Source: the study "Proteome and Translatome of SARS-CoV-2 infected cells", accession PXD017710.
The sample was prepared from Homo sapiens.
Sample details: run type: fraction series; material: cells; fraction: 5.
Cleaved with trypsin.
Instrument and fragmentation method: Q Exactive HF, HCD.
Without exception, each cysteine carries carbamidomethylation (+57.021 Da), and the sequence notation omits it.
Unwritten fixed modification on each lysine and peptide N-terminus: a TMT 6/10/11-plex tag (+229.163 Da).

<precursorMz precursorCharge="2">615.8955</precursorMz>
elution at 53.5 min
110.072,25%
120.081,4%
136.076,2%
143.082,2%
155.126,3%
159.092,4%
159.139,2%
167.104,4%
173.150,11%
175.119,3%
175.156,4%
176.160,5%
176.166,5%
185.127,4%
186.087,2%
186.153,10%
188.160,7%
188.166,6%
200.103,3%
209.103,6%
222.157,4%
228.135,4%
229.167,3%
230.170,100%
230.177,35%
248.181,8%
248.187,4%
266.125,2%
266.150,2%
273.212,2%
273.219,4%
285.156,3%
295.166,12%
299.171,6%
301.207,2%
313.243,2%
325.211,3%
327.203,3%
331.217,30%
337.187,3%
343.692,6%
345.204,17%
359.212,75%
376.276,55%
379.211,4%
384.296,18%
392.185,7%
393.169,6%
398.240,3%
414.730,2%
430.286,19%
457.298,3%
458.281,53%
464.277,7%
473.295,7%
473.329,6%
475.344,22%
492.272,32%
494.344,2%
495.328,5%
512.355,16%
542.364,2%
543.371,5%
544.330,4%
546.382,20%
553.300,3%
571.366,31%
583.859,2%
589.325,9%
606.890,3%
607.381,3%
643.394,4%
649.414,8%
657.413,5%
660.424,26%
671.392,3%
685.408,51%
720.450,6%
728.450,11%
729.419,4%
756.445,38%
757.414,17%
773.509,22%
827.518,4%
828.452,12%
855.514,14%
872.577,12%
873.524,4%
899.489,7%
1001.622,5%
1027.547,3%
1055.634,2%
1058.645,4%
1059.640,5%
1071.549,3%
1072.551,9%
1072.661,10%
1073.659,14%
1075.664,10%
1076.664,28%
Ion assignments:
| m/z | ion |
|---|---|
| 376.276 | y1 +K |
| 475.344 | y2 +V |
| 546.382 | y3 +A |
| 660.424 | y4 +N |
| 773.509 | y5 +L |
| 872.577 | y6 +V |
| 359.212 | b1 +E |
| 458.281 | b2 +V |
| 571.366 | b3 +L |
| 685.408 | b4 +N |
| 756.445 | b5 +A |
| 855.514 | b6 +V |
| 643.394 | y4-NH3 |
| 331.217 | a1 |
| 430.286 | a2 |
| 543.371 | a3 |
| 657.413 | a4 |
| 728.450 | a5 |
| 827.518 | a6 |
| 606.890 | precursor-H2O 2+ |
| 607.381 | precursor-NH3 2+ |
| 186.087 | internal NA |
| 228.135 | internal LN |
| 285.156 | internal NAV |
| 299.171 | internal LNA |
| 327.203 | internal VLN |
| 398.240 | internal VLNA |
| 230.170 | tag ion |
Peptide matches:
1) EVLNAVK 99%
PTMs: only the fixed ones; Formula: C50[13C]8H101N11[15N]2O15; Error: +1.2 ppm; Share of listed intensity explained: 55%; Taxon: Homo sapiens; Observed mass: 1229.776 Da